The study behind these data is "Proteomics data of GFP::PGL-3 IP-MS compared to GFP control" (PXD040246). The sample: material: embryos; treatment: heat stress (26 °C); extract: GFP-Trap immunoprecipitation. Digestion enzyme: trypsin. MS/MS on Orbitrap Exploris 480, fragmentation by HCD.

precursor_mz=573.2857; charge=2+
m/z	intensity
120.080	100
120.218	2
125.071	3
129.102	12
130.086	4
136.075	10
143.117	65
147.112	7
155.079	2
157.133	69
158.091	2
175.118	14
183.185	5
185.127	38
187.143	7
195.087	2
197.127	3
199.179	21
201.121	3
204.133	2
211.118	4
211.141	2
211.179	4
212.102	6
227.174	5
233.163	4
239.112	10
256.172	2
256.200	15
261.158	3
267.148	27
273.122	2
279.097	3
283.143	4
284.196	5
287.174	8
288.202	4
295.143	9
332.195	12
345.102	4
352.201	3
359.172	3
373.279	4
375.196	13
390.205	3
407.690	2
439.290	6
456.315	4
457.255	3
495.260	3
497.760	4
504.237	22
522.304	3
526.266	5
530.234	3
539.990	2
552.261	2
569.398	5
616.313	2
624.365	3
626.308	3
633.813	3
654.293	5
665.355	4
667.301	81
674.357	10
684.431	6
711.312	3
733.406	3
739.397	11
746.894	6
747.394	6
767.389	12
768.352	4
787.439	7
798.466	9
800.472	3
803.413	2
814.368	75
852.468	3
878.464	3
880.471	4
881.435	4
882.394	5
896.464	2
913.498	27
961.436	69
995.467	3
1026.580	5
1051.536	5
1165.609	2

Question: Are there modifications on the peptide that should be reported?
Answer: No, none.

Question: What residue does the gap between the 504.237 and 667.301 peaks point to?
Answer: Gap 163.064: tyrosine (Y), residue mass 163.063.

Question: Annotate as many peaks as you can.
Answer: 175.118 (y1); 375.196 (y3); 504.237 (y4); 667.301 (y5); 814.368 (y6); 407.690 (y6²⁺); 961.436 (y7); 185.127 (b2); 332.195 (b3); 158.091 (y1-NH3); 157.133 (a2); 233.163 (int. LF-CO); 261.158 (int. LF); 267.148 (int. FF-CO); 295.143 (int. FF); 120.080 (immonium F); 136.075 (immonium Y)

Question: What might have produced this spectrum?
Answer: ALFFYEAER
Est. probability: 99%

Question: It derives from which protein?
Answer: Vitellogenin-3 (vit-3, Q9N4J2), residues 821 to 829 (not unique: other genes encoding it, 2).